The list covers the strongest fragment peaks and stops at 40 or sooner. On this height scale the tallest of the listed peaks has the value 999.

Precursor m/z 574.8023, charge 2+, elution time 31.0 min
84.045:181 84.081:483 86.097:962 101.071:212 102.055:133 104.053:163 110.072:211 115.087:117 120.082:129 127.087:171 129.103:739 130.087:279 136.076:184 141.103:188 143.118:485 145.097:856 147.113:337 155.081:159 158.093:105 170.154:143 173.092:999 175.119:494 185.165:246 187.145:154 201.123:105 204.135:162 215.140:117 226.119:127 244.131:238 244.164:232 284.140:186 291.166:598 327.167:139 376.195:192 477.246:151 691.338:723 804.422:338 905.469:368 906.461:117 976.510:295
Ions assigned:
| m/z | ion |
|---|---|
| 173.09 | b2 |
| 86.10 | L/I immonium |
| 145.10 | a2 |
| 691.34 | y7 |
| 175.12 | y1 |
| 905.47 | y9 |
| 804.42 | y8 |
| 976.51 | y10 |
| 244.13 | b3 |
| 376.20 | y4 |
| 155.08 | b2-H2O |
| 187.15 | int(TL-CO) |
| 327.17 | b4-H2O |
| 226.12 | b3-H2O |
| 215.14 | int(TL) |
| 201.12 | int(SL) |
| 158.09 | y1-NH3 |
Best candidate: TAATLDSLSGGR (0.99)
Modified residues: none; Chemical formula: C46H81N15O19; Theoretical neutral mass: 1147.5833 Da; Precursor mass error: +5.9 ppm; Explained intensity: 52%; Cleavages seen: 6 of 11; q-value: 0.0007; Species: Streptomyces peucetius; Neutral mass: 1147.590 Da; Peptide ends: one end was not made by the enzyme

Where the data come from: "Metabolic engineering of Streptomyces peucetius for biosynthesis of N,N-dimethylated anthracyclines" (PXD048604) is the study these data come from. Material from Streptomyces peucetius subsp. caesius was analysed. Protein digestion was performed with trypsin. The peptide ions were fragmented by HCD; the mass spectrometer was Q Exactive HF.